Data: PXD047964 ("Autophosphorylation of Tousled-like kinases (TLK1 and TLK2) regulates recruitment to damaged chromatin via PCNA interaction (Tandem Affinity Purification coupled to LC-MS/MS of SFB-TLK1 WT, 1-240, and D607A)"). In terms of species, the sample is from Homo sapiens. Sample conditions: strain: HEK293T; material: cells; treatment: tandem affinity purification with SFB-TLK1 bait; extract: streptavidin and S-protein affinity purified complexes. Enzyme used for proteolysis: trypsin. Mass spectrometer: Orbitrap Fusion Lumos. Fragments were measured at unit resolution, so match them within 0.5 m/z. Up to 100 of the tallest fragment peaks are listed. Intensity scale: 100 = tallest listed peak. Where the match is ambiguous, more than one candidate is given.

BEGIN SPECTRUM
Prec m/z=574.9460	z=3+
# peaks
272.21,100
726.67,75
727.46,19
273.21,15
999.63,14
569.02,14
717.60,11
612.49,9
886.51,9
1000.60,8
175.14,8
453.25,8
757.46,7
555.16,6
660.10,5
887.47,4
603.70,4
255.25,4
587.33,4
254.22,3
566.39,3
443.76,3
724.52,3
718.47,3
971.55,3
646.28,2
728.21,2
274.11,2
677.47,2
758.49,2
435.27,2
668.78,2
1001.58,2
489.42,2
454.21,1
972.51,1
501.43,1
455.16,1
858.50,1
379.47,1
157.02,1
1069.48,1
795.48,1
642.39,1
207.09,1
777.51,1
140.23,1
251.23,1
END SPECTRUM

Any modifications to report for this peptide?
No modification to report.

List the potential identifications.
* PREGAMDELHSLDPR, probability 99%

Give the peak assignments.
272.21  y2
726.67  b13^2+
999.63  b9
569.02  b10^2+
717.60  b13-H2O^2+
612.49  b11^2+
886.51  b8
1000.60  b9 M+1
175.14  y1
757.46  b7
660.10  b12-H2O^2+
887.47  b8 M+1
255.25  y2-NH3
587.33  y5
443.76  b8^2+
724.52  y6
758.49  b7 M+1